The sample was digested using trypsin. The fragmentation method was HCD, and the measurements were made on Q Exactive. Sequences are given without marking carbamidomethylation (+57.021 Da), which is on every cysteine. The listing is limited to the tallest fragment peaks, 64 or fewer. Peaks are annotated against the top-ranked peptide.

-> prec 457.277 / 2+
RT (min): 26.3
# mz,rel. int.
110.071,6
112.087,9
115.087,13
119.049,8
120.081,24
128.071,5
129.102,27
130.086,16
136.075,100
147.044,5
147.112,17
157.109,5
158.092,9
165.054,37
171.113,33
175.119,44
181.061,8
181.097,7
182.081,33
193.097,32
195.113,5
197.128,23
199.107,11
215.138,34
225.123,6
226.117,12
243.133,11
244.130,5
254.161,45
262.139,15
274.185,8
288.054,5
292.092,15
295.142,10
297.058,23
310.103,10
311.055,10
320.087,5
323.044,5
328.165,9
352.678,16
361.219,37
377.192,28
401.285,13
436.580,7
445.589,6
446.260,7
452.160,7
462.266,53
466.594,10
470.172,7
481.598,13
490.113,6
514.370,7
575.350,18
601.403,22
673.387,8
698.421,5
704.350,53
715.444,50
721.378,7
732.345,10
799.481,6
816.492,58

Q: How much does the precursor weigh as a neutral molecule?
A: 912.539 Da, from (m/z − 1.00728) × 2.

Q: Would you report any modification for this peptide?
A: No, nothing to report.

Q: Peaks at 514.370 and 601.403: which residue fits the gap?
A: The gap is 87.033, which matches serine (S), residue mass 87.032.

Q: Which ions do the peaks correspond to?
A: 175.12: y1 +R; 401.29: y3 +LL; 514.37: y4 +I; 601.40: y5 +S; 715.44: y6 +N; 816.49: y7 +T; 199.11: b2 +PT; 157.11: y1-H2O; 158.09: y1-NH3; 698.42: y6-NH3; 181.10: b2-H2O; 295.14: b3-H2O; 171.11: a2; 112.09: imm. R-NH3

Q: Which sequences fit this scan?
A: PTNSILLR
Estimated probability: 99%

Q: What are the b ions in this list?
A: b2.

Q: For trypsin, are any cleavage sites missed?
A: No.

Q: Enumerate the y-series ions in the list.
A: y1, y3, y4, y5, y6 and y7.

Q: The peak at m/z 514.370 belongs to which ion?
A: The m/z 514.370 peak is y4, meaning the last 4 residues (ILLR), charge 1+.